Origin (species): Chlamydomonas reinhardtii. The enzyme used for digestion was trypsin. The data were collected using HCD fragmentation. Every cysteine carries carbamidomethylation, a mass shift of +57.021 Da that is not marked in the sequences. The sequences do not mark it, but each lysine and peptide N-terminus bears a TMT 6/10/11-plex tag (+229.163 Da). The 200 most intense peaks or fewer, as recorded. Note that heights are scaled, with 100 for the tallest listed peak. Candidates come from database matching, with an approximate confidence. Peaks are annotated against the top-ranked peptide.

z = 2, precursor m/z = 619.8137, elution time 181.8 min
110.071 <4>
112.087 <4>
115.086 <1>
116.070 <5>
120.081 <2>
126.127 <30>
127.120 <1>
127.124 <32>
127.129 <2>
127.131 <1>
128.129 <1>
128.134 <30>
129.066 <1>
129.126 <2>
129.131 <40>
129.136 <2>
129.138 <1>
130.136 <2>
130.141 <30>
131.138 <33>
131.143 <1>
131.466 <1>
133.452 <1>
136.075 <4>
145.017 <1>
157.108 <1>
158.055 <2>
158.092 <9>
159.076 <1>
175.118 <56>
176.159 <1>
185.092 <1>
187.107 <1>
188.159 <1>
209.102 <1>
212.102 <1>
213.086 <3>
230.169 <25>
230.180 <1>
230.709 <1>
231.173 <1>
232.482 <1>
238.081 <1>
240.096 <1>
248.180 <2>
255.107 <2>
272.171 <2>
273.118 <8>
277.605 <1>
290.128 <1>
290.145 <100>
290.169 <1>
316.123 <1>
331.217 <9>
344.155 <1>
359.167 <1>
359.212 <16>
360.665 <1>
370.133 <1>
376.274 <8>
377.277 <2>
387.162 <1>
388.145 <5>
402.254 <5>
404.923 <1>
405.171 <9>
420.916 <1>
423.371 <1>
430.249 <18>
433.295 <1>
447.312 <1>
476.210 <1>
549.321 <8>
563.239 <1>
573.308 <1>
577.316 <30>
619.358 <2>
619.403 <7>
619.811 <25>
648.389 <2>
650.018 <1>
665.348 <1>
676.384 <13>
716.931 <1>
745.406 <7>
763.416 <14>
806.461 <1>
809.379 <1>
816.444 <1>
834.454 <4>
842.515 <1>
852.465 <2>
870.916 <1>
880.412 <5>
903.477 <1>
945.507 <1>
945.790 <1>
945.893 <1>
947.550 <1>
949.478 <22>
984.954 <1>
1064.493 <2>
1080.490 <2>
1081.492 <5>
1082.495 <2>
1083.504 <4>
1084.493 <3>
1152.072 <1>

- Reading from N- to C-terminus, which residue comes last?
  Arginine, i.e. R.

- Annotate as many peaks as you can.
  y1 +R = 175.118, y2 +D = 290.145, y3 +N[+0.9840] = 405.171, y4 +A = 476.210, y5 +S = 563.239, y7 +FV = 809.379, y8 +A = 880.412, b1 +E = 359.212, b2 +A = 430.249, b3 +F = 577.316, b4 +V = 676.384, b5 +S = 763.416, b6 +A = 834.454, b7 +N[+0.9840] = 949.478, y1-H2O = 157.108, y1-NH3 = 158.092, y2-NH3 = 273.118, y3-H2O = 387.162, y3-NH3 = 388.145, b5-H2O = 745.406, b6-H2O = 816.444, a1 = 331.217, a2 = 402.254, a3 = 549.321, a4 = 648.389, a6 = 806.461, p++ = 619.811, internal SA = 159.076, internal VS = 187.107, Imm-R-NH3 = 112.087, Imm-F = 120.081, whole tag = 230.169, reporter = 126.127, reporter = 127.120, reporter = 127.124, reporter = 127.129, reporter = 127.131, reporter = 128.129, reporter = 128.134, reporter = 129.126, reporter = 129.131, reporter = 129.136, reporter = 129.138, reporter = 130.136, reporter = 130.141, reporter = 131.138, reporter = 131.143, whole tag isotope = 231.173

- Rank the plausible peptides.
  EAFVSAN[+0.9840]DR, 99%